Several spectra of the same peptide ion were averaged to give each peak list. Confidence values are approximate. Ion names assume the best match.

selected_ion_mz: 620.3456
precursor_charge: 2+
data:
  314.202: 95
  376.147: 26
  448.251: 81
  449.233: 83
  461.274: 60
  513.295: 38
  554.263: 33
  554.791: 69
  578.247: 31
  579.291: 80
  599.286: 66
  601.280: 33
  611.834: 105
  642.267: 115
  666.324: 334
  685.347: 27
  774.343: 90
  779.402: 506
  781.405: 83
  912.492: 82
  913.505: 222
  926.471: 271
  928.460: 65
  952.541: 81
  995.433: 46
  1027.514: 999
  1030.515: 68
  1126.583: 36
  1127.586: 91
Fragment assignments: 314.20 is b3, 448.25 is y4, 449.23 is int. TFLS, 461.27 is b4, 554.79 is y10-H2O++, 579.29 is y5, 666.32 is y6, 779.40 is y7, 926.47 is y8, 1027.51 is y9, 1126.58 is y10
ID: IVTFLSMGMLK (99%)
Monoisotopic mass: 1238.6767 Da | Share of listed intensity explained: 67% | Bonds covered: 7 of 10 | Order not fixed by the main ion series: G8-K11

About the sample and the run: This one is from Zea mays. The experiment used CID for fragmentation.